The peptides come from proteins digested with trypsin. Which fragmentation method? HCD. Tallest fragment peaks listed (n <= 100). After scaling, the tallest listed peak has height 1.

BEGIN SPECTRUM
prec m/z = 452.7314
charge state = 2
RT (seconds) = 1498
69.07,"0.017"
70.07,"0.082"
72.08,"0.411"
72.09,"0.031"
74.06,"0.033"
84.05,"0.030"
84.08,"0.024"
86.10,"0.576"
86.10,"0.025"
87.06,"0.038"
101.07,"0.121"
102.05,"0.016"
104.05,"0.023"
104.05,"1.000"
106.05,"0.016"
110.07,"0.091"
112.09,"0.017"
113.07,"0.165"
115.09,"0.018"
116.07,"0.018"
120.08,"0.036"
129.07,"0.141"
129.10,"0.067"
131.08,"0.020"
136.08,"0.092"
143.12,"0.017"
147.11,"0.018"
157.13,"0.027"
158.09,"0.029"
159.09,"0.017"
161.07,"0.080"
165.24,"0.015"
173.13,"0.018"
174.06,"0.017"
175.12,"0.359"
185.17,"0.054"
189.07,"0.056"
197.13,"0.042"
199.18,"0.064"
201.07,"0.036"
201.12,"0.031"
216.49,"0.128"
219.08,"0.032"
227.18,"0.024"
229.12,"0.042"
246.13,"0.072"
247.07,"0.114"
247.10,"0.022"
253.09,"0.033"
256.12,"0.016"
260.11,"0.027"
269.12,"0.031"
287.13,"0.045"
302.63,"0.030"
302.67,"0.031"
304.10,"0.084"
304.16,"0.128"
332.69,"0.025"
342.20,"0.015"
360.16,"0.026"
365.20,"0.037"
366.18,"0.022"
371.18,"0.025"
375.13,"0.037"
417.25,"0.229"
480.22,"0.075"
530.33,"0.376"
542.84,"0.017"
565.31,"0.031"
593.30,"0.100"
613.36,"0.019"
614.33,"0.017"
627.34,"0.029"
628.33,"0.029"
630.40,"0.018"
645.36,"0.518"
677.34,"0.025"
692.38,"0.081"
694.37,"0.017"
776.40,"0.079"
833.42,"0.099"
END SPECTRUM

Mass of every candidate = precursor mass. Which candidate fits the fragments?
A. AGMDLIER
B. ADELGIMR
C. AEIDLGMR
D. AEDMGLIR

AGMDLIER, labeled A. The counts of b and y ions that match are 10 for A, 2 for B, 2 for C and 2 for D.

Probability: 0.99
Ion assignments:
- 175.12: y1
- 304.16: y2
- 417.25: y3
- 530.33: y4
- 645.36: y5
- 776.40: y6
- 833.42: y7
- 129.07: b2
- 260.11: b3
- 375.13: b4
- 158.09: y1-NH3
- 287.13: y2-NH3
- 627.34: y5-H2O
- 628.33: y5-NH3
- 101.07: a2
- 161.07: internal GM-CO
- 189.07: internal GM
- 199.18: internal LI-CO
- 201.12: internal DL-CO
- 219.08: internal MD-CO
- 227.18: internal LI
- 229.12: internal DL
- 247.07: internal MD
- 342.20: internal DLI
- 360.16: internal MDL
- 84.05: imm. E-H2O
- 86.10: imm. L/I
- 102.05: imm. E
- 104.05: imm. M
- 112.09: imm. R-NH3